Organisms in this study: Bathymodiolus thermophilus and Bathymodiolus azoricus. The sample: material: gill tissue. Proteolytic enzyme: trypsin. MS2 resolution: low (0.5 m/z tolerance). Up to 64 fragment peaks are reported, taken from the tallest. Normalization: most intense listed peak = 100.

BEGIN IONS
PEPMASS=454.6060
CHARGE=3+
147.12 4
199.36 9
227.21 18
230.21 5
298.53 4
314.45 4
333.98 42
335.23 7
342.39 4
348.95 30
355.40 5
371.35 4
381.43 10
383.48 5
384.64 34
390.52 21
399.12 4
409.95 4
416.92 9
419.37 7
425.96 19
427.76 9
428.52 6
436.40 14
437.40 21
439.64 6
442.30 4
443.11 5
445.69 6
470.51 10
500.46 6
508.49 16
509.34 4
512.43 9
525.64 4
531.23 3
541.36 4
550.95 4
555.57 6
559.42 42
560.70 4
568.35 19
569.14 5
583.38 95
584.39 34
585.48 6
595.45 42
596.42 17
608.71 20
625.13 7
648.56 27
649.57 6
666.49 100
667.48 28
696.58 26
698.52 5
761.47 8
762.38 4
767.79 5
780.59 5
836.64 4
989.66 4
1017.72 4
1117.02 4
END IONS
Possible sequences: {"LLGVEALASYVVK": 0.99}
Modified residues: none | Chemical formula: C64H108N14O18 | Calculated mass: 1360.7966 Da | Precursor error: -0.3 ppm | Bond coverage: 10 of 12 | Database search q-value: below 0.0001 | Observed mass: 1360.796 Da
Peak identities: 147.12 -> y1 | 199.36 -> a2 | 227.21 -> b2 | 333.98 -> y6 2+ | 348.95 -> b7 2+ | 381.43 -> y7-H2O 2+ | 383.48 -> b4 | 384.64 -> b8 2+ | 390.52 -> y7 2+ | 416.92 -> y8-H2O 2+ | 425.96 -> y8 2+ | 427.76 -> b9 2+ | 508.49 -> y4 | 512.43 -> b5 | 568.35 -> y11 2+ | 583.38 -> b6 | 584.39 -> b6 iso1 | 595.45 -> y5 | 596.42 -> y5 iso1 | 608.71 -> b12 2+ | 625.13 -> y12 2+ | 648.56 -> y6-H2O | 649.57 -> y6-H2O iso1 | 666.49 -> y6 | 667.48 -> y6 iso1 | 696.58 -> b7 | 836.64 -> b9-H2O | 1017.72 -> b10